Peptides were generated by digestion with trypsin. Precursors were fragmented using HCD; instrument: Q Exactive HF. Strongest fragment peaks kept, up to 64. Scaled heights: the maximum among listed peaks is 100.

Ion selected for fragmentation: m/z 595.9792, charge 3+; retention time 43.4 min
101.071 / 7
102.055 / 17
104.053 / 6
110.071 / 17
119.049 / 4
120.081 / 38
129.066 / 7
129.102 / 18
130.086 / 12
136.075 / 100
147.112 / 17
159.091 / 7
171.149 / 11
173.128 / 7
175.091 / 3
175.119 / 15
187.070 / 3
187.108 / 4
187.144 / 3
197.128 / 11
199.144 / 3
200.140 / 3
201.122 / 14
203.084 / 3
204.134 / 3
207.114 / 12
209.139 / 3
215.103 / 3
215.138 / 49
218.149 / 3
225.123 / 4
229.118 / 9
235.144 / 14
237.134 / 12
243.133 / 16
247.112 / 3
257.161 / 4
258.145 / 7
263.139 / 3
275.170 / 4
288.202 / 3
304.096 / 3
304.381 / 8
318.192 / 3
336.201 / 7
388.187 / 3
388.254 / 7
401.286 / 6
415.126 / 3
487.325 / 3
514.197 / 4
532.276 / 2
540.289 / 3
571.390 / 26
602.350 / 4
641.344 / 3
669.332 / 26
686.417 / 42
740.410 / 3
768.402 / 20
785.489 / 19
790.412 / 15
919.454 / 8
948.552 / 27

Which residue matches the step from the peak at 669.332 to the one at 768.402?
The separation is 99.070, consistent with valine (V) at residue mass 99.068.

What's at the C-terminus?
The residue is lysine (K).

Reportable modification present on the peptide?
None to report.

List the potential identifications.
HVVFGEVVEGMDVLQK [0.99]

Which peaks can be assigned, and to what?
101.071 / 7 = Q immonium
102.055 / 17 = E immonium
104.053 / 6 = M immonium
110.071 / 17 = H immonium
119.049 / 4 = unassigned
120.081 / 38 = F immonium
129.066 / 7 = unassigned
129.102 / 18 = y1-H2O
130.086 / 12 = y1-NH3
136.075 / 100 = unassigned
147.112 / 17 = y1
159.091 / 7 = unassigned
171.149 / 11 = unassigned
173.128 / 7 = unassigned
175.091 / 3 = unassigned
175.119 / 15 = unassigned
187.070 / 3 = unassigned
187.108 / 4 = unassigned
187.144 / 3 = unassigned
197.128 / 11 = unassigned
199.144 / 3 = unassigned
200.140 / 3 = unassigned
201.122 / 14 = unassigned
203.084 / 3 = unassigned
204.134 / 3 = unassigned
207.114 / 12 = unassigned
209.139 / 3 = a2
215.103 / 3 = unassigned
215.138 / 49 = unassigned
218.149 / 3 = unassigned
225.123 / 4 = unassigned
229.118 / 9 = unassigned
235.144 / 14 = unassigned
237.134 / 12 = b2
243.133 / 16 = unassigned
247.112 / 3 = unassigned
257.161 / 4 = y2-H2O
258.145 / 7 = y2-NH3
263.139 / 3 = unassigned
275.170 / 4 = y2
288.202 / 3 = unassigned
304.096 / 3 = int. GMD
304.381 / 8 = unassigned
318.192 / 3 = b3-H2O
336.201 / 7 = b3
388.187 / 3 = unassigned
388.254 / 7 = y3
401.286 / 6 = unassigned
415.126 / 3 = unassigned
487.325 / 3 = y4
514.197 / 4 = unassigned
532.276 / 2 = unassigned
540.289 / 3 = b5
571.390 / 26 = unassigned
602.350 / 4 = y5
641.344 / 3 = unassigned
669.332 / 26 = b6
686.417 / 42 = unassigned
740.410 / 3 = a7
768.402 / 20 = b7
785.489 / 19 = unassigned
790.412 / 15 = y7
919.454 / 8 = y8
948.552 / 27 = unassigned

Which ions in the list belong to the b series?
b2, b3, b5, b6 and b7.